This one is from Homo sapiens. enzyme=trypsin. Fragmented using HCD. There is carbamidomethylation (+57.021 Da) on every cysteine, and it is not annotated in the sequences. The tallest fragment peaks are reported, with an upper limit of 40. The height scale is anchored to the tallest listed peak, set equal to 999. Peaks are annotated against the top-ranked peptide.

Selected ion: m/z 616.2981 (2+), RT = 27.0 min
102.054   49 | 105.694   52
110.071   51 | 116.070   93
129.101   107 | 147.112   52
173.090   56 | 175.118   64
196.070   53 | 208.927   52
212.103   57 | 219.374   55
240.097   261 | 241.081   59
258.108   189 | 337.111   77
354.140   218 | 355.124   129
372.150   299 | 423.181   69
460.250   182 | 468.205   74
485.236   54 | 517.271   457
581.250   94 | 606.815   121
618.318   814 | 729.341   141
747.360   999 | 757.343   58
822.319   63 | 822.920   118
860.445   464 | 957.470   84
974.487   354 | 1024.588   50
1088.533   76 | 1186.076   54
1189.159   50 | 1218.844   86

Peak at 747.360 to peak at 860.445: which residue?
The spacing of 113.085 matches leucine or isoleucine (L/I), whose residue mass is 113.084.

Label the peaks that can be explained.
y1 = 175.118 | y4 = 460.250 | y5 = 517.271 | y6 = 618.318 | y7 = 747.360 | y8 = 860.445 | y9 = 974.487 | y10 = 1088.533 | b2 = 258.108 | b3 = 372.150 | b4 = 485.236 | b2-18 = 240.097 | b2-17 = 241.081 | b3-18 = 354.140 | b3-17 = 355.124 | b4-17 = 468.205 | a1 = 116.070 | immonium E = 102.054

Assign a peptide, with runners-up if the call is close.
[+42.0106]-TNNLETGPSTR (very strong)

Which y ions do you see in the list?
y1, y4, y5, y6, y7, y8, y9 and y10.

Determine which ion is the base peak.
For m/z 747.360, the assignment is y7: the last 7 residues (ETGPSTR), charge 1+.

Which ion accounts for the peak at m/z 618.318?
m/z 618.318: y6, the last 6 residues (TGPSTR), charge 1+.

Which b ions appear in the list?
b2, b3 and b4.